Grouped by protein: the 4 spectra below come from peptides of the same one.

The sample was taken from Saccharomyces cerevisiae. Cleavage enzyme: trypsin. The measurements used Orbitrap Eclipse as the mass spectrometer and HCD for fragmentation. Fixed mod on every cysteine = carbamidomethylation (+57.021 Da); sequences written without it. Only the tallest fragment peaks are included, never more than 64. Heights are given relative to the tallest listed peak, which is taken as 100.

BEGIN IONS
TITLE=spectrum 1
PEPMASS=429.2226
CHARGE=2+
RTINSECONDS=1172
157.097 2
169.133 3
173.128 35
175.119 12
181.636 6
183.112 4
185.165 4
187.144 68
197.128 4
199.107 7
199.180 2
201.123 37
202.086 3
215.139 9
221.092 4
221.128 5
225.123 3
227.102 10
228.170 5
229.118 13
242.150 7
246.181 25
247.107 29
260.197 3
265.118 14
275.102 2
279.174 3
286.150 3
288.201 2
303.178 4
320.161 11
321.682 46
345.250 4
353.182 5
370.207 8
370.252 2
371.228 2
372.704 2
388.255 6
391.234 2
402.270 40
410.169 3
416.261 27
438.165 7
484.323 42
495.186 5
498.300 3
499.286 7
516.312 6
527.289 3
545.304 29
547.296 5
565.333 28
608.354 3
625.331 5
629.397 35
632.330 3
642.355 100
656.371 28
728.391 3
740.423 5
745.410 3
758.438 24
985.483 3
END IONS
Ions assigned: 228.170 -> y2-H2O, 246.181 -> y2, 265.118 -> a2, 275.102 -> b2-H2O, 345.250 -> y3, 402.270 -> y4, 438.165 -> b3-H2O, 495.186 -> b4-H2O, 565.333 -> y5, 728.391 -> y6
What it could be:
1. EYYGVVK (98%)
Likely co-fragmented peptide: VELQQLK [z=2] - 229.118 -> b2, 260.197 -> y2, 388.255 -> y3, 516.312 -> y4, 629.397 -> y5, 758.438 -> y6

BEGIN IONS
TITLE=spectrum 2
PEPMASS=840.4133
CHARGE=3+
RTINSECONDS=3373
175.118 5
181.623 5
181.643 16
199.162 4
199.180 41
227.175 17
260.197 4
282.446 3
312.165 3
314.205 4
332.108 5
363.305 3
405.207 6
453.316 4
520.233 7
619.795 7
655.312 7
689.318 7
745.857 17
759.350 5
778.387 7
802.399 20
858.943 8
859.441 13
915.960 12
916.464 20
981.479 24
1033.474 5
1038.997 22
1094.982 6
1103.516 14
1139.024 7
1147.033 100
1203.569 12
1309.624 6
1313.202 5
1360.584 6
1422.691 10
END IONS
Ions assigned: 175.118 -> y1, 199.180 -> a2, 227.175 -> b2, 314.205 -> b3, 332.108 -> internal SED, 405.207 -> y3, 520.233 -> y4, 689.318 -> b6, 745.857 -> y12++, 802.399 -> y13++, 858.943 -> y14++, 859.441 -> y14++ 13C, 915.960 -> y15++, 916.464 -> y15++ 13C, 981.479 -> y16++, 1038.997 -> y17++, 1103.516 -> y18++, 1147.033 -> y19++, 1203.569 -> y20++, 1360.584 -> y11-NH3
What it could be:
1. LLSEDMNLLIINEETRDDTER (99%)

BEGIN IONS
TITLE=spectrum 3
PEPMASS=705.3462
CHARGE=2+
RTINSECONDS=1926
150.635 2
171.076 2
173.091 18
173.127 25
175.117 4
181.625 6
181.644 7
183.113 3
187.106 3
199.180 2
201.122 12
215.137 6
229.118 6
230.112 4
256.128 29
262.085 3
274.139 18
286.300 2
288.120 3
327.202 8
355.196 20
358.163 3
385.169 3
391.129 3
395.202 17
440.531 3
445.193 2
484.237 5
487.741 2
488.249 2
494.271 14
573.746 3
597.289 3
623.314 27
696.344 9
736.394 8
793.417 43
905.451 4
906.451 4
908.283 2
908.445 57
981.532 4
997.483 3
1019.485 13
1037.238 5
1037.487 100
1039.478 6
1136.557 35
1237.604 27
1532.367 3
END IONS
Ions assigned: 173.091 -> b2, 173.127 -> internal TV-CO, 175.117 -> y1, 183.113 -> internal TV-H2O, 201.122 -> internal TV, 229.118 -> internal VE, 256.128 -> b3-H2O, 274.139 -> b3, 355.196 -> b4-H2O, 395.202 -> y3, 445.193 -> internal TVED, 484.237 -> b5-H2O, 494.271 -> y4, 623.314 -> y5, 696.344 -> prec-H2O++, 736.394 -> y6, 793.417 -> y7, 908.445 -> y8, 997.483 -> b10-H2O, 1019.485 -> y9-H2O, 1037.487 -> y9, 1136.557 -> y10, 1237.604 -> y11
What it could be:
1. TATVEDGIEVGYR (99%)

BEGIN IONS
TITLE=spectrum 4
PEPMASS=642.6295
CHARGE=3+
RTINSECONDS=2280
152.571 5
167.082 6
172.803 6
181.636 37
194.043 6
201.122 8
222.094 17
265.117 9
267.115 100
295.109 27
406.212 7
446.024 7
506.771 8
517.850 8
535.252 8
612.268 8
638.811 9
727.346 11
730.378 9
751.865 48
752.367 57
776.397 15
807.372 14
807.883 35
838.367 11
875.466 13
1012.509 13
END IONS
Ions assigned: 265.117 -> internal TY, 267.115 -> a2, 295.109 -> b2, 406.212 -> y3, 506.771 -> y8++, 535.252 -> y4, 638.811 -> y10++, 751.865 -> y12++, 752.367 -> y12++ 13C, 776.397 -> y6, 807.372 -> y13-H2O++, 807.883 -> y13-NH3++, 875.466 -> y7, 1012.509 -> y8
What it could be:
1. MYEPETYHVIQEMQK (99%)

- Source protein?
  Phospholipid-transporting ATPase DRS2 (DRS2, P39524).

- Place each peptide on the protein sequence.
  TATVEDGIEVGYR (591-603), LLSEDMNLLIINEETRDDTER (851-871), EYYGVVK (1191-1197), MYEPETYHVIQEMQK (1229-1243).

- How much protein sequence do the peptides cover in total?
  4%, that is 56 of 1355 residues.